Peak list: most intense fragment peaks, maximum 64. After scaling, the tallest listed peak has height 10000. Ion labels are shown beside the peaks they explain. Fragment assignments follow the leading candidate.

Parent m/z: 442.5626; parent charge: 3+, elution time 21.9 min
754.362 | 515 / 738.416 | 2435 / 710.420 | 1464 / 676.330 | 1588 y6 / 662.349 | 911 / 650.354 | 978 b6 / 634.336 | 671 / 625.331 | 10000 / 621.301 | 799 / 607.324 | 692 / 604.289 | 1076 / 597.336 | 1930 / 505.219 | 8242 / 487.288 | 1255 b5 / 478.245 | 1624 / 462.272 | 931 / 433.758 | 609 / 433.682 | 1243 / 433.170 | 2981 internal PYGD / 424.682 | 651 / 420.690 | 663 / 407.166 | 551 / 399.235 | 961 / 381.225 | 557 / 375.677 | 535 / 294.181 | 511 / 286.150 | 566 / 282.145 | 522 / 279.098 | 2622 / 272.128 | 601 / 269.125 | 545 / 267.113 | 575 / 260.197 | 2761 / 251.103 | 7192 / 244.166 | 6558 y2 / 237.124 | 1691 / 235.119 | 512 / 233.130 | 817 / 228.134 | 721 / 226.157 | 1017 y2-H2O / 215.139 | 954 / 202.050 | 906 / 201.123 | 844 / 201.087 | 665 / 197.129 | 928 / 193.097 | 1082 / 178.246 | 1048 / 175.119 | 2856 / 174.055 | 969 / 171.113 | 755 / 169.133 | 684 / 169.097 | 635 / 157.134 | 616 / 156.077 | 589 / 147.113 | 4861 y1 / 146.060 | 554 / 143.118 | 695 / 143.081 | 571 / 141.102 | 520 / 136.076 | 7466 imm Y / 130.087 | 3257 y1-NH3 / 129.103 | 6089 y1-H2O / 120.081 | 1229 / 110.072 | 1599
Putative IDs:
#1 KLASSYPYGDPK: strong
PTMs: none; Elemental formula: C61H92N14O19; Bonds covered: 4 of 11; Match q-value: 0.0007; Stretches of unproven order: K1-S5, P7-D10

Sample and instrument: Biological source: Moorella thermoacetica ATCC 39073. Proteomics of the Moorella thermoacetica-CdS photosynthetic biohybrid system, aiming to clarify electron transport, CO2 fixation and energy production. Sample details: strain: ATCC 39073. Peptides were produced with trypsin as the protease. Which instrument and fragmentation? Orbitrap Fusion Lumos and HCD.